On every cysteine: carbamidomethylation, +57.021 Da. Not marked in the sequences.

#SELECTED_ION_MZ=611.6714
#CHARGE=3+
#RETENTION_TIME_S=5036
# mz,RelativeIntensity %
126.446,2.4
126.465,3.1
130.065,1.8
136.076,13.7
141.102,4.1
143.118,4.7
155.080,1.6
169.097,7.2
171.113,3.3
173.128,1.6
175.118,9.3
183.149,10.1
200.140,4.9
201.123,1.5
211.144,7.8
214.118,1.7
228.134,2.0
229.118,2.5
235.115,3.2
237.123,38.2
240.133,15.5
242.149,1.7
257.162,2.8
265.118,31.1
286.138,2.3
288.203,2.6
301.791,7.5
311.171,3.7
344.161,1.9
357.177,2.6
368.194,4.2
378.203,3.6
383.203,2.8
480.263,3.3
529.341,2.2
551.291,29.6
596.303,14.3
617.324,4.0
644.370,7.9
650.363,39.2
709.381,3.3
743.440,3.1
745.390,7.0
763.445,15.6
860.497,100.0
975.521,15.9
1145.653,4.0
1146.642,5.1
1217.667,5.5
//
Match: TYLPAAAGLDPLVNYVR
Probability: 99%
Modified residues: none; Chemical formula: C85H133N21O24; Explained intensity: 82%; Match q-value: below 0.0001; Protein match: Coatomer subunit alpha (SMACR_03535, A0A8S8ZZB5); Taxon: Sordaria macrospora
Peak identities: y1 175.12, y4 551.29, y5 650.36, y6 763.45, y7 860.50, y8 975.52, b2 265.12, b3 378.20, b6 617.32, b8 745.39, y2-NH3 257.16, a2 237.12, internal PA-CO 141.10, internal GL-CO 143.12, internal PA 169.10, internal GL 171.11, internal LP-CO 183.15, internal LD-CO 201.12, internal LP 211.14, internal VN 214.12, internal LD 229.12, internal PAA 240.13, internal AGL 242.15, internal GLD 286.14, internal PAAA 311.17, internal AGLD 357.18, internal PAAAG 368.19, imm(Y) 136.08

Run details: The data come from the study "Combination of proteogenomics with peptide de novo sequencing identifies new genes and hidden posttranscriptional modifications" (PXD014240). Sample origin: Sordaria macrospora. Recorded for this sample: strain: R19027 (wild type); genotype: wild type; genome: PRJNA391581; material: mycelium; time: 7 days; medium: BMM liquid medium; method: trypsin digestion, pH 8. The protein sample was treated with trypsin for digestion.